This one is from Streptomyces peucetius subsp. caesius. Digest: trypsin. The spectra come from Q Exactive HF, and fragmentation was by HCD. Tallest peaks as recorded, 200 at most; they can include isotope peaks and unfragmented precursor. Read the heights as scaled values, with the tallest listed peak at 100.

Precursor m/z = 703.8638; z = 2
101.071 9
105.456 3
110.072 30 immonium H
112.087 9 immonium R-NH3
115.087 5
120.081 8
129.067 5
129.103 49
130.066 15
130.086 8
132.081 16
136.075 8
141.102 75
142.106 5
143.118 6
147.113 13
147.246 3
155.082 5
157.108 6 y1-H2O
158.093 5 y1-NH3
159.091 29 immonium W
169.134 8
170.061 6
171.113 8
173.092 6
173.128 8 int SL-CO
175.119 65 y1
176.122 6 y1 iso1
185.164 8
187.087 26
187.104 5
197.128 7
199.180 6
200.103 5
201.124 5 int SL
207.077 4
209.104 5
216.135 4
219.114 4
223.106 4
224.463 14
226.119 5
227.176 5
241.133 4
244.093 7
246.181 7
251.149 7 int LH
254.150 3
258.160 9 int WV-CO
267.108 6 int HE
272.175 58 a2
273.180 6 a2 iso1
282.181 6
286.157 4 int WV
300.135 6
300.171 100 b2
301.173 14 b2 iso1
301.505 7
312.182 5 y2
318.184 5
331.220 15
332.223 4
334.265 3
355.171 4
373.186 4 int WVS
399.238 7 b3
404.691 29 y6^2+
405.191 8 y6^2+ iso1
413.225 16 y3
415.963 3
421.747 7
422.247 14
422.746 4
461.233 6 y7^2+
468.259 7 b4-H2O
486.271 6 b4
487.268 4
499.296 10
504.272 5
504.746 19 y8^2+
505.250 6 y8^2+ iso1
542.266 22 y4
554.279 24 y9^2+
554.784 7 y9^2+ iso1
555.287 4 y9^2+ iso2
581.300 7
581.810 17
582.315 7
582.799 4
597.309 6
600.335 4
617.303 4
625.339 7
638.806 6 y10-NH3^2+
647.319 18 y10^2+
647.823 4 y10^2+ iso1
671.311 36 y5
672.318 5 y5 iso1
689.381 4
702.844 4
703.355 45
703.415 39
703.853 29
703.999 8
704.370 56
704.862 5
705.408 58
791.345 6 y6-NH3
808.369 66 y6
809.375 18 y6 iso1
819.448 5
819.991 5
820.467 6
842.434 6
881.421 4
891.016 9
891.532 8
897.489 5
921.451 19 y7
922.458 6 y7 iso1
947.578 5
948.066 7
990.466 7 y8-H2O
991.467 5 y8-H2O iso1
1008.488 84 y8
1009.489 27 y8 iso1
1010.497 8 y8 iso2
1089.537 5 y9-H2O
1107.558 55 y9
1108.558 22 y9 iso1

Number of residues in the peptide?
A total of 11 residues.

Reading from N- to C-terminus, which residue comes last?
Residue: arginine (R).

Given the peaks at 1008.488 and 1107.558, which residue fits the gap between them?
Difference 99.070, in line with valine (V) (residue mass 99.068).

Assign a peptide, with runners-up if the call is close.
#1 LWVSLHEETHR | near certain

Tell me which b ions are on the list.
b2, b3 and b4.